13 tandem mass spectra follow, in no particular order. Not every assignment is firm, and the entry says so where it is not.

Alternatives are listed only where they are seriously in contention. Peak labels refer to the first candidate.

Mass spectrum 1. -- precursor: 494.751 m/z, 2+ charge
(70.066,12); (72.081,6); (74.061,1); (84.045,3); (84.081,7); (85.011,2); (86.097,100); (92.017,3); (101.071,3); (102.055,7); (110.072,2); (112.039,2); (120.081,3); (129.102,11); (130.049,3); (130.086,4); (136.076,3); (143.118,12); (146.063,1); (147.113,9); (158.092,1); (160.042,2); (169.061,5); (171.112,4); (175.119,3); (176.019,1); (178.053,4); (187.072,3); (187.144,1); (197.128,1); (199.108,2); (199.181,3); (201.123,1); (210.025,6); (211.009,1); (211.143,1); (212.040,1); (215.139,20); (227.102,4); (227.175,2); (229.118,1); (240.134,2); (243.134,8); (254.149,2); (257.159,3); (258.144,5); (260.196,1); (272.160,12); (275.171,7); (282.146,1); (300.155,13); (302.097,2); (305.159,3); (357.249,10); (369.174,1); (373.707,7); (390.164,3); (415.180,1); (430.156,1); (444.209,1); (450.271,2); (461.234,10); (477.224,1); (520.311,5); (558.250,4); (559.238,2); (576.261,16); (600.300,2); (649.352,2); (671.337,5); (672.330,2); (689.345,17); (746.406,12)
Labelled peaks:
m/z 86.10: imm. L/I
m/z 689.35: y6
m/z 576.26: y5
m/z 300.16: b3
m/z 70.07: imm. P
m/z 272.16: a3
m/z 143.12: internal GL-CO
m/z 129.10: y1-H2O
m/z 461.23: y4
m/z 147.11: y1
m/z 102.06: a1
m/z 84.08: imm. K-NH3
m/z 671.34: y6-H2O
m/z 169.06: b2-H2O
m/z 130.09: y1-NH3
m/z 558.25: y5-H2O
m/z 171.11: internal GL
m/z 199.18: internal LL-CO
m/z 84.05: imm. E-H2O
m/z 187.07: b2
m/z 227.18: internal LL
m/z 559.24: y5-NH3
m/z 282.15: b3-H2O
m/z 229.12: internal LD
m/z 430.16: internal DP(ox)SN
m/z 201.12: internal LD-CO
m/z 444.21: y4-NH3
Candidate peptides:
1. EGLLDP(ox)SNK: 70%

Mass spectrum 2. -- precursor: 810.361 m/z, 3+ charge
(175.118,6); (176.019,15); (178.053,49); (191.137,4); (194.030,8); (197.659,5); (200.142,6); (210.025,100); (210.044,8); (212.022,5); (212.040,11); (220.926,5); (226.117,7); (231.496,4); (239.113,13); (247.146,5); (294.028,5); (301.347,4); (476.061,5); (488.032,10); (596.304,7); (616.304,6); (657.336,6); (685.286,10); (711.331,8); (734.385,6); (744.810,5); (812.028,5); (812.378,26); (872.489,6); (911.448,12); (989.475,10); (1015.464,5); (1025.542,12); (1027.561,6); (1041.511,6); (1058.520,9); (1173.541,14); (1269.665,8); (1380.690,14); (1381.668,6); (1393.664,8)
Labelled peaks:
m/z 812.38: y7
m/z 1173.54: y10
m/z 911.45: y8
m/z 685.29: b13++
m/z 1058.52: y9
m/z 711.33: y6
m/z 596.30: y5
Candidate peptides:
1. GSAKEHEESNNADFVTDYTNAK with an M+2 precursor: 85%

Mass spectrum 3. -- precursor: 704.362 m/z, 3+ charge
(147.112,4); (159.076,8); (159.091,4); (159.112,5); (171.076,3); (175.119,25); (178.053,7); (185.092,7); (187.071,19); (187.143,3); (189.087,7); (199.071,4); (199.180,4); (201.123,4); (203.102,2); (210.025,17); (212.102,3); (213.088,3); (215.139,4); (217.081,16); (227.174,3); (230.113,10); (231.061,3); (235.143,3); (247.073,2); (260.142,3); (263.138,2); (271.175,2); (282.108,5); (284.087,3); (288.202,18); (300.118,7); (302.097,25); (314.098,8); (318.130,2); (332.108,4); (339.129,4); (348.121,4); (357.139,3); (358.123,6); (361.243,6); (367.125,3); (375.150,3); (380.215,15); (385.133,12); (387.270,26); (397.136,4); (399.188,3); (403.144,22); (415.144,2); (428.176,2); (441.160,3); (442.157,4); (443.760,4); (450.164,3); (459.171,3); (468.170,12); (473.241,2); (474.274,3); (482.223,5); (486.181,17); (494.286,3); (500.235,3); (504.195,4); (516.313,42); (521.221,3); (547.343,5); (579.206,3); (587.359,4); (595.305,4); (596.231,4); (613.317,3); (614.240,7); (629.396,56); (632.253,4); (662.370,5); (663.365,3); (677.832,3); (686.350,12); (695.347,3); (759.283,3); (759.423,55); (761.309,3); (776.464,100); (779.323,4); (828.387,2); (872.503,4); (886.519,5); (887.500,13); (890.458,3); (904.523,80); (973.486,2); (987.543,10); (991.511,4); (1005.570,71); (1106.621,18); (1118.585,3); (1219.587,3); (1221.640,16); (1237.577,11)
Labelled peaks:
m/z 759.42: y7
m/z 380.22: y7++
m/z 1237.58: b11
m/z 987.54: y9
m/z 361.24: y3
m/z 662.37: y6
m/z 547.34: y5
m/z 991.51: b9
m/z 147.11: y1
m/z 587.36: b5
m/z 872.50: y8
m/z 890.46: b8
m/z 260.14: b2
m/z 1118.59: y10
m/z 474.27: b4
Candidate peptides:
1. MKTILSSETMDIPDSVTIK with an M+2 precursor: 90%

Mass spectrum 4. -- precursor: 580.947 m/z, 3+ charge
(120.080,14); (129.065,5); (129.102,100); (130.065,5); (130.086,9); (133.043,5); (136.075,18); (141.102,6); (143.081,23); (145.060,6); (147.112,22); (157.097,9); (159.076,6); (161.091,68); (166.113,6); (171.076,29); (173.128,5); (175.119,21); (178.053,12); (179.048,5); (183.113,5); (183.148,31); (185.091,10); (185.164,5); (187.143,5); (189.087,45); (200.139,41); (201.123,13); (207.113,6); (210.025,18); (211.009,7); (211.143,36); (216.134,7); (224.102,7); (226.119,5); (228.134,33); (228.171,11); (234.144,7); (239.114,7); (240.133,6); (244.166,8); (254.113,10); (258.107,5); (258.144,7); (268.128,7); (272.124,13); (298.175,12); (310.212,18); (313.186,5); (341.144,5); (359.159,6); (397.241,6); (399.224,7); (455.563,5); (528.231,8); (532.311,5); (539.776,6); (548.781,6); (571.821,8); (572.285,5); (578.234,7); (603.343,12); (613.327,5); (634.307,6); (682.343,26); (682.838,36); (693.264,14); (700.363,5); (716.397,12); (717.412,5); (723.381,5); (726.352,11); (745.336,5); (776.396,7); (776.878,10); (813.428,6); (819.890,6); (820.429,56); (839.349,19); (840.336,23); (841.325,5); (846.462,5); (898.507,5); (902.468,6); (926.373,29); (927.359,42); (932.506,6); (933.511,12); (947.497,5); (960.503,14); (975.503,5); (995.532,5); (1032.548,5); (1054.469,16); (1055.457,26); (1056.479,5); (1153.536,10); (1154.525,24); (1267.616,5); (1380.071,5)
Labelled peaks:
m/z 161.09: a2
m/z 189.09: b2
m/z 927.36: y7
m/z 682.84: y11++
m/z 171.08: b2-H2O
m/z 1055.46: y8
m/z 1154.53: y9
m/z 840.34: y6
m/z 310.21: internal PIV
m/z 693.26: y5
m/z 120.08: imm. F
m/z 272.12: b3-H2O
m/z 298.18: internal SPI
m/z 726.35: y12++
m/z 776.88: y13++
m/z 528.23: y8++
m/z 399.22: b8-NH3++
m/z 578.23: y4
m/z 359.16: b4-H2O
m/z 634.31: y10++
m/z 179.05: y1
m/z 1267.62: y10
m/z 133.04: imm. C(cam)
Candidate peptides:
1. TSTSPIVKSFN(deam)RNEC(cam): 95%
2. TSTSPIVKSFNRN(deam)EC(cam): 5%

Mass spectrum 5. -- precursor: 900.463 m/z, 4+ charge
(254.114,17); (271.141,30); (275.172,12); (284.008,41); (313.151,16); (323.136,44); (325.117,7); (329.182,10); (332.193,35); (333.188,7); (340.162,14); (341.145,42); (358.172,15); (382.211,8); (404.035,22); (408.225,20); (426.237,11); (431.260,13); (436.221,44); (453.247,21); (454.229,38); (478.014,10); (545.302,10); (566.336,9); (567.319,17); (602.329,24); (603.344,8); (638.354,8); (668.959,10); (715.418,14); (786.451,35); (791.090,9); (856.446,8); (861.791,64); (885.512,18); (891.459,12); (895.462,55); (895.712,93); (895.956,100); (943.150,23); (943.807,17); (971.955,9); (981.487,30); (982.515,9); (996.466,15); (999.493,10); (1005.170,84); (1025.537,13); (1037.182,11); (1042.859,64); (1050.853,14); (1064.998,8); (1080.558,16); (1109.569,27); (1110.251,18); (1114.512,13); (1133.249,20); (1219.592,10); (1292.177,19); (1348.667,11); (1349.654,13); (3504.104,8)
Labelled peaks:
m/z 895.96: precursor-NH3++++ isotope
m/z 895.71: precursor-NH3++++
m/z 1005.17: y30+++
m/z 861.79: y26+++
m/z 1042.86: y31+++
m/z 895.46: precursor-H2O++++
m/z 341.15: b4-NH3
m/z 454.23: b5-NH3
m/z 786.45: y9
m/z 332.19: y4
m/z 271.14: b3
m/z 981.49: y29+++
m/z 1109.57: y33+++
m/z 602.33: y7
m/z 943.15: y28+++
m/z 453.25: b5-H2O
m/z 1133.25: y34+++
m/z 1292.18: y26++
m/z 885.51: y10
m/z 567.32: b6-NH3
m/z 254.11: b3-NH3
m/z 1080.56: y32+++
m/z 358.17: b4
m/z 996.47: b10-H2O
m/z 715.42: y8
m/z 340.16: b4-H2O
m/z 431.26: y5
m/z 275.17: y3
m/z 545.30: y6
m/z 791.09: y24+++
m/z 566.34: b6-H2O
m/z 638.35: b7-NH3
Candidate peptides:
1. QAASLLADEDPDETSSSRRPATSLNVVALGNVGAGK with an M+2 precursor: 90%

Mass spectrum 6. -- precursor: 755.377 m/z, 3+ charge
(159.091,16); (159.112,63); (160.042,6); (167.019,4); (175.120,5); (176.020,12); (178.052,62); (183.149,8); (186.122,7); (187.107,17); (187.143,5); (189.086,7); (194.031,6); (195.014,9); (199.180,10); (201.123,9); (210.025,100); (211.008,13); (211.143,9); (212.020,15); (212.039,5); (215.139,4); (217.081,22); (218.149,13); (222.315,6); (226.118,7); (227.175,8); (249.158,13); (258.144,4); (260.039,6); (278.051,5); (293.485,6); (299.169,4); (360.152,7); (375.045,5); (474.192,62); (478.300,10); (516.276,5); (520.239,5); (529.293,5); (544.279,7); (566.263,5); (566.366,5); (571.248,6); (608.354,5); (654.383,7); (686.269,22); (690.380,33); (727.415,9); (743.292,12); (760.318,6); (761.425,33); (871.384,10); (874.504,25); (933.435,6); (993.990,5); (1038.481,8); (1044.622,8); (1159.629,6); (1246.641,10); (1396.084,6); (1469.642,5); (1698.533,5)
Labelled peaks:
m/z 474.19: b4
m/z 690.38: y6
m/z 761.43: y7
m/z 874.50: y8
m/z 686.27: b6
m/z 218.15: y2
m/z 743.29: b7
m/z 871.38: b8
m/z 478.30: y4
m/z 201.12: y2-NH3
m/z 360.15: internal PDF
m/z 1159.63: y11
m/z 571.25: b5
Candidate peptides:
1. SRDDPN(deam)GKFSDGLIAPDFLAK: 98%

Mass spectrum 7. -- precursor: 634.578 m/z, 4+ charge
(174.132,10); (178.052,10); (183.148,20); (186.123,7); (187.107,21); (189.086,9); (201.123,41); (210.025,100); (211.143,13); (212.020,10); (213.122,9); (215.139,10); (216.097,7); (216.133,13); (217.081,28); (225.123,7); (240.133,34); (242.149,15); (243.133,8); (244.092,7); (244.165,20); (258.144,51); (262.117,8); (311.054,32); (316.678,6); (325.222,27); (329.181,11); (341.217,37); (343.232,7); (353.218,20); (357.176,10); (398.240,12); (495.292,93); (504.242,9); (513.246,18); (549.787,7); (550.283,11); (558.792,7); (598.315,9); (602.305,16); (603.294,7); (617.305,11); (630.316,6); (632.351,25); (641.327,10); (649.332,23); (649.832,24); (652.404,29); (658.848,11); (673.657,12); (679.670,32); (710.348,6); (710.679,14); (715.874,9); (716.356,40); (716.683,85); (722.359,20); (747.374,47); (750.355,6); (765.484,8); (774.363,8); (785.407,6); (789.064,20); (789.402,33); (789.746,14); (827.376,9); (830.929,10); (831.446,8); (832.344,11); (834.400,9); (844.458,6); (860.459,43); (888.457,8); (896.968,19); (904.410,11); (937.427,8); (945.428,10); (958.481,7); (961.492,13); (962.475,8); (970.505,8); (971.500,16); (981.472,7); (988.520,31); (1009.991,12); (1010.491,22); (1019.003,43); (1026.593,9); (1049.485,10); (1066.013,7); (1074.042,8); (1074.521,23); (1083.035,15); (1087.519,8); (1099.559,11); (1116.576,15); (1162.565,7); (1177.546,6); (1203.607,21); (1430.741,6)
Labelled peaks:
m/z 495.29: y5
m/z 258.14: b3
m/z 747.37: y7
m/z 1019.00: y18++
m/z 860.46: y8
m/z 201.12: internal LS
m/z 341.22: y3
m/z 240.13: b3-H2O
m/z 789.40: y14++
m/z 679.67: y18+++
m/z 988.52: y9
m/z 217.08: internal ES
m/z 632.35: y6
m/z 1074.52: y19-NH3++
m/z 1010.49: y18-NH3++
m/z 1203.61: y11
m/z 244.17: y2
m/z 789.06: y21+++
m/z 353.22: b4-H2O
m/z 722.36: y19+++
m/z 896.97: y16++
m/z 602.31: y11++
m/z 971.50: y9-NH3
m/z 1083.04: y19++
m/z 242.15: internal IQ
m/z 1116.58: y10
m/z 216.13: internal SK
m/z 961.49: y17++
m/z 398.24: y4
m/z 1009.99: y18-H2O++
m/z 329.18: internal SIQ
m/z 1099.56: y10-NH3
m/z 550.28: y10-NH3++
m/z 658.85: y12++
m/z 357.18: internal IQN(deam)
m/z 641.33: y17+++
m/z 715.87: y13++
m/z 189.09: internal ES-CO
m/z 598.32: y16+++
m/z 262.12: internal FN
m/z 888.46: y16-NH3++
m/z 970.51: y9-H2O
m/z 216.10: internal SQ
m/z 958.48: b9
m/z 558.79: y10++
m/z 549.79: y10-H2O++
m/z 244.09: internal QN(deam)
m/z 630.32: precursor-NH3++++
m/z 316.68: y6++
m/z 1430.74: y13
m/z 710.35: b13++
m/z 844.46: y15-H2O++
Candidate peptides:
1. GLSIQN(deam)ESKFNLSQQIDHPGPPK: 98%

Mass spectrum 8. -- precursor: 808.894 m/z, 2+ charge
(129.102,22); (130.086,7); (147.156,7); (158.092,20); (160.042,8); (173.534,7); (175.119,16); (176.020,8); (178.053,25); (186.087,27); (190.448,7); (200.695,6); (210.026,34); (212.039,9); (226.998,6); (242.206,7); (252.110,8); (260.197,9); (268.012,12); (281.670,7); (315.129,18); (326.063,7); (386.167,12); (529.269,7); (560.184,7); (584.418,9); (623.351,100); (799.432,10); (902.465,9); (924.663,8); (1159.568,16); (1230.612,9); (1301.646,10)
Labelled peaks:
m/z 186.09: b2
m/z 129.10: y1-H2O
m/z 158.09: a2
m/z 315.13: b3
m/z 1159.57: y10
m/z 386.17: b4
m/z 1301.65: y12
m/z 1230.61: y11
m/z 584.42: y5
m/z 260.20: y2
m/z 130.09: y1-NH3
Candidate peptides:
1. NAEAAGNEDC(cam)PVKIK with an M+1 precursor: 90%

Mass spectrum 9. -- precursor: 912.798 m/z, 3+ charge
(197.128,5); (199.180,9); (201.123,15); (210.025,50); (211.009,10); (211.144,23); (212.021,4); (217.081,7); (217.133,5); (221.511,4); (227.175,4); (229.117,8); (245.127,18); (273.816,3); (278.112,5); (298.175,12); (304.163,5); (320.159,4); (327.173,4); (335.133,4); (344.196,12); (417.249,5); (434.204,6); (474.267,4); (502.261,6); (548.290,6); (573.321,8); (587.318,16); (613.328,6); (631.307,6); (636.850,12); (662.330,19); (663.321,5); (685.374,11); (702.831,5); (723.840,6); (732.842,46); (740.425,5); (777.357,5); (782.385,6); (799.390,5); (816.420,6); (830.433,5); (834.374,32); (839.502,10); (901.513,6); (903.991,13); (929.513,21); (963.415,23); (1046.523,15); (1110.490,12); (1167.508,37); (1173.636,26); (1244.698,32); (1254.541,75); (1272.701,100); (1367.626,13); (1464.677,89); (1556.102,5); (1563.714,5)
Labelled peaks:
m/z 1272.70: b11
m/z 1464.68: y13
m/z 1254.54: y11
m/z 732.84: y13++
m/z 1167.51: y10
m/z 1244.70: a11
m/z 834.37: y7
m/z 1173.64: b10
m/z 963.42: y8
m/z 211.14: internal IP
m/z 929.51: b8
m/z 662.33: y5
m/z 245.13: internal PF
m/z 587.32: b10++
m/z 201.12: internal IS
m/z 1367.63: y12
m/z 1110.49: y9
m/z 636.85: b11++
m/z 298.18: internal PIS
m/z 344.20: internal PFV
m/z 685.37: b12++
m/z 782.39: y14++
m/z 631.31: internal PISGFE
m/z 816.42: b7
m/z 434.20: b4
m/z 723.84: y13-H2O++
m/z 901.51: a8
m/z 548.29: y4
m/z 278.11: internal YN
m/z 799.39: b7-NH3
m/z 217.13: internal PF-CO
m/z 197.13: internal VP
m/z 304.16: y2
m/z 777.36: y6
m/z 417.25: y3
m/z 320.16: b3
m/z 335.13: internal GYN
Candidate peptides:
1. VGYNPDK(me3)IPFVPISGFEGDNMIER: 85%

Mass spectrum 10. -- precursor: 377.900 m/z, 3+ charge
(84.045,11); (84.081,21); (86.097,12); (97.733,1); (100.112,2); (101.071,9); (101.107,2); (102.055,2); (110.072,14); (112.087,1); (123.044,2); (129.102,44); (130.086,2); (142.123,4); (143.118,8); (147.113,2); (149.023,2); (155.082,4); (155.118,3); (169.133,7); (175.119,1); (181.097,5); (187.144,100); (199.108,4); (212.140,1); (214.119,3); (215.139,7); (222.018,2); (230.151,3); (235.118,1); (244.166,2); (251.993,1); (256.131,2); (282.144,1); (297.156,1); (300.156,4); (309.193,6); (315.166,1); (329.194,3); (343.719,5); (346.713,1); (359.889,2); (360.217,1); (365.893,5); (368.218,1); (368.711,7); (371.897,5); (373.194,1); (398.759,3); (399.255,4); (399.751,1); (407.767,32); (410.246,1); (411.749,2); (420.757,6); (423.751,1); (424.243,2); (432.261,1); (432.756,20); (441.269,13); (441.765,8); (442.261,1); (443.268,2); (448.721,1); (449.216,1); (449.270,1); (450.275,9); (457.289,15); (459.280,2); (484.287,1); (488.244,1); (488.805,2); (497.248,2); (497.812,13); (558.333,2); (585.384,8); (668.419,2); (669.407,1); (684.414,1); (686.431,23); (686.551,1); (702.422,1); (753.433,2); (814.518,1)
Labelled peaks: none made
Candidate peptides: unassigned

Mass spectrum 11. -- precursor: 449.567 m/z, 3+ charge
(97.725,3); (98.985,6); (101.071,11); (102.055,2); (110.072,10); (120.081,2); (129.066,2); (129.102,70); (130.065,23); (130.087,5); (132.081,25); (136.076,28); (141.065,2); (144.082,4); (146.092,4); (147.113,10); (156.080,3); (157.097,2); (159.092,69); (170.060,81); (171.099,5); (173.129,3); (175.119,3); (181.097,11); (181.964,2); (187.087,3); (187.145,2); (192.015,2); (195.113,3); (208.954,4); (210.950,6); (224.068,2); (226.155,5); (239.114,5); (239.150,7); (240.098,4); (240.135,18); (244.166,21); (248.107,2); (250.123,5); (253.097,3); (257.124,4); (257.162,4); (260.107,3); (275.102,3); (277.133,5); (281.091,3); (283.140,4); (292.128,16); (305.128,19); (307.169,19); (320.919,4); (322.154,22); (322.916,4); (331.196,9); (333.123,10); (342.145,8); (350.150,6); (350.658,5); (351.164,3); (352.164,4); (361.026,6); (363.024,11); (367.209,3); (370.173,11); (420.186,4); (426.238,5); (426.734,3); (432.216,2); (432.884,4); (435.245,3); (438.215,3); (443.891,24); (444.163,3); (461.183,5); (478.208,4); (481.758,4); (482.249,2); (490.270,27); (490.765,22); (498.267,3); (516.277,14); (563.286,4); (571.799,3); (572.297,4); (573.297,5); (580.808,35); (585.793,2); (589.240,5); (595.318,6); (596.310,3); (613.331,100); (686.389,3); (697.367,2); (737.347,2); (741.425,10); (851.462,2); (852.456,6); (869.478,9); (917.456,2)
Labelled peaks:
m/z 613.33: y6
m/z 129.10: y1-H2O
m/z 159.09: imm. W
m/z 580.81: y10++
m/z 136.08: imm. Y
m/z 490.27: y9-H2O++
m/z 443.89: precursor-NH3+++
m/z 490.77: y9-NH3++
m/z 322.15: a2
m/z 244.17: y2
m/z 307.17: y6++
m/z 292.13: internal YQ
m/z 516.28: y5
m/z 101.07: imm. Q
m/z 370.17: internal PGQS
m/z 147.11: y1
m/z 741.43: y7
m/z 331.20: y3
m/z 869.48: y8
m/z 852.46: y8-NH3
m/z 595.32: y6-H2O
m/z 350.15: b2
m/z 130.09: y1-NH3
m/z 426.24: y8-H2O++
m/z 589.24: b4-NH3
m/z 461.18: b3-NH3
m/z 226.16: y2-H2O
m/z 478.21: b3
m/z 572.30: y10-NH3++
m/z 257.16: internal QK
m/z 283.14: internal PGQ
m/z 420.19: internal YQQ
m/z 257.12: internal QQ
m/z 426.73: y8-NH3++
m/z 596.31: y6-NH3
m/z 498.27: y5-H2O
m/z 435.25: y8++
m/z 571.80: y10-H2O++
m/z 157.10: y3-H2O++
Candidate peptides:
1. WYQQKPGQSPK: 99%

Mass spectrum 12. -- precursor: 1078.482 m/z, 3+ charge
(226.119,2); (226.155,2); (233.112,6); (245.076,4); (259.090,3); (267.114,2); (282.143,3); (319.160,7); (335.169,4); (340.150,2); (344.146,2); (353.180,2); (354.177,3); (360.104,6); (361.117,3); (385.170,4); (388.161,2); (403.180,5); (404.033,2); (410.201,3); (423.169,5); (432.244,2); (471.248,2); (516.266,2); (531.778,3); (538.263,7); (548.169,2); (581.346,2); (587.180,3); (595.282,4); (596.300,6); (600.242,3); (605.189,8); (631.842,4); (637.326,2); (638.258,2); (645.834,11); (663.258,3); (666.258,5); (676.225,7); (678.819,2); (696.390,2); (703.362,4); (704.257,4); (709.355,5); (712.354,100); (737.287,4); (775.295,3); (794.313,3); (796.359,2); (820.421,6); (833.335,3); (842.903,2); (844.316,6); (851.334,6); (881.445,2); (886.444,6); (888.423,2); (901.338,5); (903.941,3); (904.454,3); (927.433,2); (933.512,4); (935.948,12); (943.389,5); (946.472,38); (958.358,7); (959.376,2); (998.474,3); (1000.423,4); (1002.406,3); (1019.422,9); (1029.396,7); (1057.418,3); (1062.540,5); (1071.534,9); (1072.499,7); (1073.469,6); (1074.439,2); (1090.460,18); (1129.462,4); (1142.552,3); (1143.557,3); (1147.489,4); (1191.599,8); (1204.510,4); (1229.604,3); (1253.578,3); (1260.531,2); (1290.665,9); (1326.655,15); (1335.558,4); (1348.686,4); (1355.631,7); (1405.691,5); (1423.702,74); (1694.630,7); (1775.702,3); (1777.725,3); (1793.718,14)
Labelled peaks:
m/z 712.35: y15++
m/z 1423.70: y15
m/z 1090.46: b12
m/z 1326.66: y14
m/z 1019.42: b11
m/z 1071.53: y11
m/z 851.33: b9
m/z 886.44: y8
m/z 233.11: y2
m/z 360.10: internal DED
m/z 1405.69: y15-H2O
m/z 423.17: b3
m/z 666.26: b6
m/z 245.08: internal DE
m/z 737.29: b7
m/z 1204.51: b14
m/z 1147.49: b13
m/z 703.36: y15-H2O++
m/z 1129.46: b13-H2O
m/z 1143.56: y12 isotope
m/z 282.14: internal PPS
m/z 794.31: b8
m/z 1142.55: y12
m/z 1229.60: y13
m/z 1002.41: b11-NH3
m/z 354.18: internal PAAGG
m/z 410.20: internal PPSAG
m/z 833.34: b9-H2O
m/z 259.09: internal EE
m/z 696.39: internal PKIEEV
m/z 353.18: internal PPSA
m/z 471.25: internal IEEV
m/z 638.26: a6
m/z 344.15: y3-H2O
m/z 267.11: a2
m/z 226.16: internal PK
m/z 226.12: internal GPA
Candidate peptides:
1. MYQGGEAGGPAAGGM(ox)DEDVPPSAGGAGPKIEEVD with an M+1 precursor: 90%

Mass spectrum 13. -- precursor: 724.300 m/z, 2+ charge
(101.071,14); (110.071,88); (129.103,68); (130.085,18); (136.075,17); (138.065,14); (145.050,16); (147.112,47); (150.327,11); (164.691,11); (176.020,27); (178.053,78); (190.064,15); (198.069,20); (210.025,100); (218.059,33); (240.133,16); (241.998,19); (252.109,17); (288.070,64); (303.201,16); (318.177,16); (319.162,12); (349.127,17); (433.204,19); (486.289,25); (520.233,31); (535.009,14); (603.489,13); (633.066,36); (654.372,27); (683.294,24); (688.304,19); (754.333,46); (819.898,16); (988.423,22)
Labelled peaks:
m/z 129.10: y1-H2O
m/z 147.11: y1
m/z 754.33: y7
m/z 218.06: b2
m/z 520.23: y5
m/z 683.29: y6
m/z 988.42: y9
m/z 433.20: y4
m/z 130.09: y1-NH3
m/z 136.08: imm. Y
m/z 318.18: y3
m/z 190.06: a2
m/z 101.07: imm. Q
Candidate peptides:
1. GC(cam)NQSFAYSN(deam)GNK: 55%
2. GC(cam)NQSFAYSNGN(deam)K: 45%

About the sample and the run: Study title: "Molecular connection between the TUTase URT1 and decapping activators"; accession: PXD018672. The sample comes from Arabidopsis thaliana. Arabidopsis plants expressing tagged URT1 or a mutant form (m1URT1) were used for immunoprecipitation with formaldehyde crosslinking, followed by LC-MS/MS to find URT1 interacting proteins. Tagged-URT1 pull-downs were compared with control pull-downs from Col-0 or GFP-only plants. Digestion protease: trypsin.